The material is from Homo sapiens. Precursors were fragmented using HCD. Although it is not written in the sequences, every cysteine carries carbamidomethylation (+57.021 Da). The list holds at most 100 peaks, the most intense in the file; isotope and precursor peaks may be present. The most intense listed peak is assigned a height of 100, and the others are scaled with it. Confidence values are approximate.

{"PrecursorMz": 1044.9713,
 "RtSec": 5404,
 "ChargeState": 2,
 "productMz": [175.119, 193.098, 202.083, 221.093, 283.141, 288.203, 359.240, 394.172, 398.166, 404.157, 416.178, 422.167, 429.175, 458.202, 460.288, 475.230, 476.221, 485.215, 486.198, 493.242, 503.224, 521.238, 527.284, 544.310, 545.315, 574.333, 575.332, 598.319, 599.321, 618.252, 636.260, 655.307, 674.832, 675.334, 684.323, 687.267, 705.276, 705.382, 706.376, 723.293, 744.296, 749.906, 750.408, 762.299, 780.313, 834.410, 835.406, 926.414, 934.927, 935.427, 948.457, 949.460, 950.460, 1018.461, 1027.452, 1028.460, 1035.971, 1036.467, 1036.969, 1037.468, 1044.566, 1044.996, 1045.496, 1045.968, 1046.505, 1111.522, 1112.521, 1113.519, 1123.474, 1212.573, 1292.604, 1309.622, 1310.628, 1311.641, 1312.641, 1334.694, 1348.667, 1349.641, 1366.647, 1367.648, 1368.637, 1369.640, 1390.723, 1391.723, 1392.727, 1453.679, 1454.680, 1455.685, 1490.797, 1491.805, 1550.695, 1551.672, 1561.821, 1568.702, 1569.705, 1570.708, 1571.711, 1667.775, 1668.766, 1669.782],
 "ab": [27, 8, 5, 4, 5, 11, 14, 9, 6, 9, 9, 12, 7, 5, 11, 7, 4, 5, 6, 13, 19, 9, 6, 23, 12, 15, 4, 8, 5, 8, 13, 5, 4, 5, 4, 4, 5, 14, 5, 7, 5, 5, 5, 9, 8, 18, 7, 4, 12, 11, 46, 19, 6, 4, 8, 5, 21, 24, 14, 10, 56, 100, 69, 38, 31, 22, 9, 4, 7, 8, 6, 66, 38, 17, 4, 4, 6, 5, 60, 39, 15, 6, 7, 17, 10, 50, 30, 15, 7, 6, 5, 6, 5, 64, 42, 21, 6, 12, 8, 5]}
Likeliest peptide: GYGGSVDSGPTYNEMNTALR
Confidence: very high
Mods: none; Formula: C87H133N25O33S; Error: +3.0 ppm; Explained intensity: 64%; Bonds covered: 16 of 19; Protein: Disintegrin and metalloproteinase domain-containing protein 9 (ADAM9, Q13443)
Explained peaks: 175.119 (y1); 288.203 (y2); 359.240 (y3); 460.288 (y4); 574.333 (y5); 705.382 (y6); 834.410 (y7); 948.457 (y8); 1111.522 (y9); 1212.573 (y10); 1309.622 (y11); 655.307 (y11^2); 1366.647 (y12); 1453.679 (y13); 1568.702 (y14); 1667.775 (y15); 934.927 (y18^2); 221.093 (b2); 422.167 (b5); 521.238 (b6); 636.260 (b7); 723.293 (b8); 780.313 (b9); 1292.604 (y11-17); 1550.695 (y14-18); 1551.672 (y14-17); 926.414 (y18-17^2); 404.157 (b5-18); 503.224 (b6-18); 618.252 (b7-18); 705.276 (b8-18); 762.299 (b9-18); 1123.474 (b12-18); 193.098 (a2); 394.172 (a5); 493.242 (a6); 1035.971 (prec-18^2); 202.083 (GGS internal); 575.332 (y5 iso1); 835.406 (y7 iso1); 935.427 (y18^2 iso1); 949.460 (y8 iso1); 950.460 (y8 iso2); 1036.467 (prec-18^2 iso1); 1036.969 (prec-18^2 iso2); 1037.468 (prec-18^2 iso3); 1112.521 (y9 iso1); 1113.519 (y9 iso2); 1310.628 (y11 iso1); 1311.641 (y11 iso2); 1312.641 (y11 iso3); 1367.648 (y12 iso1); 1454.680 (y13 iso1); 1455.685 (y13 iso2); 1569.705 (y14 iso1); 1570.708 (y14 iso2); 1571.711 (y14 iso3); 1668.766 (y15 iso1); 1669.782 (y15 iso2)